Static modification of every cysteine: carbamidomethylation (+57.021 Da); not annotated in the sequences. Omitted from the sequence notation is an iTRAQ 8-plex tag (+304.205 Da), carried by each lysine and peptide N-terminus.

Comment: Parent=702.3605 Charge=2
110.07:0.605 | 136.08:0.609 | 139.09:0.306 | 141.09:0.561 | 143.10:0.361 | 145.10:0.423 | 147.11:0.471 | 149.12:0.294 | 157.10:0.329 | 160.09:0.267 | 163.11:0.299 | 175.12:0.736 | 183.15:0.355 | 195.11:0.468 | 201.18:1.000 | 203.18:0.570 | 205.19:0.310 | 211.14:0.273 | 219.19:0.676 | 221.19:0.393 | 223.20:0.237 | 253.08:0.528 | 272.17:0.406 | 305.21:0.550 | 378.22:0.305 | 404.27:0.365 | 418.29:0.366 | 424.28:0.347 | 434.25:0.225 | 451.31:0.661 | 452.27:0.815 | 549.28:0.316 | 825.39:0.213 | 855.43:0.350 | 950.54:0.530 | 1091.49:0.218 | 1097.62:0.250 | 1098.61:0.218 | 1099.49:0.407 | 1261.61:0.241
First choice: EDEFYIGAR 65% / another sequence or form 35%
Neutral mass: 1402.706 Da
Fragment annotation:
110.07:0.605 [?] | 136.08:0.609 [immonium Y] | 139.09:0.306 [?] | 141.09:0.561 [?] | 143.10:0.361 [?] | 145.10:0.423 [?] | 147.11:0.471 [?] | 149.12:0.294 [?] | 157.10:0.329 [?] | 160.09:0.267 [?] | 163.11:0.299 [?] | 175.12:0.736 [y(1)+] | 183.15:0.355 [?] | 195.11:0.468 [?] | 201.18:1.000 [?] | 203.18:0.570 [?] | 205.19:0.310 [?] | 211.14:0.273 [?] | 219.19:0.676 [?] | 221.19:0.393 [?] | 223.20:0.237 [?] | 253.08:0.528 [?] | 272.17:0.406 [?] | 305.21:0.550 [?] | 378.22:0.305 [?] | 404.27:0.365 [?] | 418.29:0.366 [?] | 424.28:0.347 [?] | 434.25:0.225 [b(1)+] | 451.31:0.661 [?] | 452.27:0.815 [?] | 549.28:0.316 [b(2)+] | 825.39:0.213 [b(4)+] | 855.43:0.350 [y(7)+] | 950.54:0.530 [?] | 1091.49:0.218 [?] | 1097.62:0.250 [?] | 1098.61:0.218 [?] | 1099.49:0.407 [?] | 1261.61:0.241 [?]

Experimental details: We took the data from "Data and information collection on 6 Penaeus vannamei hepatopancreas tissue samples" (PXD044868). Organism of origin: Penaeus vannamei. Conditions of this sample: material: hepatopancreas; treatment: white spot syndrome virus infection; time: 12 h post infection. Protease used: trypsin. MS instrument: Q Exactive HF.